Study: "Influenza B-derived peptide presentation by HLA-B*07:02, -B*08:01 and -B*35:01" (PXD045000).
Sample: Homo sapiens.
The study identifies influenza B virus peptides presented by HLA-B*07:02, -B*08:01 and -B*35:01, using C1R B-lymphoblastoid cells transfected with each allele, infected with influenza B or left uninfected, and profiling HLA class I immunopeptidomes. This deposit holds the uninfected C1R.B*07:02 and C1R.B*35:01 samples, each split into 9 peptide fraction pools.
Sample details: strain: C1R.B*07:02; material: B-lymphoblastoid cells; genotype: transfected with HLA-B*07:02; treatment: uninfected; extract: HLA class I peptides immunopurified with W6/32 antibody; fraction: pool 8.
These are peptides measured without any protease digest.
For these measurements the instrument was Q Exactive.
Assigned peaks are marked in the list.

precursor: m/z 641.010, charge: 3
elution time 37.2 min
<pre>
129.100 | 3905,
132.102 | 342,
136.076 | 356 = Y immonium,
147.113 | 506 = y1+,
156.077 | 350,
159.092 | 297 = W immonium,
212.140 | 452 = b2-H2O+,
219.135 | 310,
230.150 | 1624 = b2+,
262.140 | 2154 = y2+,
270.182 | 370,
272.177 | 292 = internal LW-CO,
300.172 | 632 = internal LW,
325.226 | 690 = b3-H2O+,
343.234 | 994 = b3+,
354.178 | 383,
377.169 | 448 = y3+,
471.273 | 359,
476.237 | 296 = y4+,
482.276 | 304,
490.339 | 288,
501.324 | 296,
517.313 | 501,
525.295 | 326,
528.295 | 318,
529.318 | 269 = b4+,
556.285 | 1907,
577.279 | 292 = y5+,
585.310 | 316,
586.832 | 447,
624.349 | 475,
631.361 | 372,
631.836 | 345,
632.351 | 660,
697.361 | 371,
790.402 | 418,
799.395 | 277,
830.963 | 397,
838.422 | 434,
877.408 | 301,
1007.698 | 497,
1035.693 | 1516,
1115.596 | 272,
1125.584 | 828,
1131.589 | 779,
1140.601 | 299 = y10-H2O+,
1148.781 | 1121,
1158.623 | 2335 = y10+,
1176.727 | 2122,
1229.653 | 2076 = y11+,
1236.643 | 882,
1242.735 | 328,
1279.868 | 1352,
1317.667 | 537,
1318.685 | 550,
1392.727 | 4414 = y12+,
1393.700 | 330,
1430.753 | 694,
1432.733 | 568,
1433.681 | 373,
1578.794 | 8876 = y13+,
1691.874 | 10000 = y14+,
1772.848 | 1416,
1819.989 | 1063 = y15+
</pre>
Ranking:
1. TKLWYAPNRTITVDDK, probability 99%
Elemental formula: C87H137N23O26 | From protein: Tyrosine-protein kinase JAK1 (JAK1, P23458) | Species: Homo sapiens | Residues the ladder does not order: P7-I11